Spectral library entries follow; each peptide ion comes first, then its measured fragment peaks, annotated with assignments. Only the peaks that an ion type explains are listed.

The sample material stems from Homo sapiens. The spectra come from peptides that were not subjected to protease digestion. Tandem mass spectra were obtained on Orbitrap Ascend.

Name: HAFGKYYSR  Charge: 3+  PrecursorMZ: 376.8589
110.07 100 immonium H
120.08 37 immonium F
136.08 89 immonium Y
158.09 5 y1-NH3+
175.12 30 y1+
181.11 13 a2+
186.12 7 internal GK
209.10 23 b2+
245.13 5 y2-NH3+
262.15 17 y2+
338.16 11 b3-H2O+
356.17 5 b3+
413.19 10 b4+
425.21 39 y3+
460.74 6 y7++
588.28 54 y4+
773.40 9 y6+
How sure: 0.99

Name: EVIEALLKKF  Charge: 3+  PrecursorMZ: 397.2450
201.12 14 a2+
422.28 17 y3+
535.36 16 y4+
648.44 16 y5+
719.48 30 y6+
830.51 100 y7-H2O+
848.52 65 y7+
961.61 40 y8+
How sure: 0.99

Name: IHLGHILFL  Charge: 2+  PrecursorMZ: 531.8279
110.07 5 immonium H
120.08 52 immonium F
132.10 11 y1+
251.15 19 b2+
261.16 5 y2-H2O+
279.17 27 y2+
308.17 10 internal HLG
327.20 7 b6-H2O++
364.24 8 b3+
421.26 7 b4+
445.23 7 internal HLGH
558.32 51 b5+
643.40 26 a6+
671.40 95 b6+
756.49 19 a7+
784.48 100 b7+
812.50 9 y7+
931.54 53 b8+
949.56 12 y8+
1062.64 10 precursor+
How sure: 0.95

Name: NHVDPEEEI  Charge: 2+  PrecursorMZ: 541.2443
132.10 21 y1+
243.13 47 y2-H2O+
252.11 25 b2+
351.18 31 b3+
466.20 76 b4+
692.30 57 b6+
821.34 58 b7+
950.38 100 b8+
How sure: 0.99